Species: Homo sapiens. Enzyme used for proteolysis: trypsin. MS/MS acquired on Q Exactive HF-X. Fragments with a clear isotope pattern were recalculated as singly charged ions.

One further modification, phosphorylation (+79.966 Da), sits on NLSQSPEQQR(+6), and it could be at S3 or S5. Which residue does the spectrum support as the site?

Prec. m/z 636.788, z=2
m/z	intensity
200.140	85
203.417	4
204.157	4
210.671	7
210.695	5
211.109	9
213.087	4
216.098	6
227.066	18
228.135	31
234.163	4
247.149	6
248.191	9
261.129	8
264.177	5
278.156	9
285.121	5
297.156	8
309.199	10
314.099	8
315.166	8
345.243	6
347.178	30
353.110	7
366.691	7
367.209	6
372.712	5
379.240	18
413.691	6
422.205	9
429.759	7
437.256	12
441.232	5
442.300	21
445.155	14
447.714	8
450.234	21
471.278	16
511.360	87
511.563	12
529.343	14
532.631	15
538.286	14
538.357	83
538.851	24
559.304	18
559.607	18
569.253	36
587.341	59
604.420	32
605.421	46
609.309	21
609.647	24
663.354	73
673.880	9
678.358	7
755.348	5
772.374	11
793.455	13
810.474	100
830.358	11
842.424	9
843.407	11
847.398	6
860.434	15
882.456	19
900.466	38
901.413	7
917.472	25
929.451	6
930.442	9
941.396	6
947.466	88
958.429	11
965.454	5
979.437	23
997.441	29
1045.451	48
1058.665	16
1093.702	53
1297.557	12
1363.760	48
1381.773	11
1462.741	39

S5 accounts for b3 at 315.166 and y6 at 830.358, which S3 cannot do. Assigned site S5: NLSQS(ph)PEQQR(+6).

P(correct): 0.99
Peak assignments: [(200.140, "a2"), (211.109, "b2-NH3"), (228.135, "b2"), (297.156, "b3-H2O"), (309.199, "y2"), (315.166, "b3"), (366.691, "y6-H3PO4++"), (437.256, "y3"), (609.309, "b6-H3PO4"), (663.354, "y5"), (830.358, "y6"), (860.434, "y7-H3PO4"), (941.396, "y7-NH3"), (947.466, "y8-H3PO4"), (1045.451, "y8")]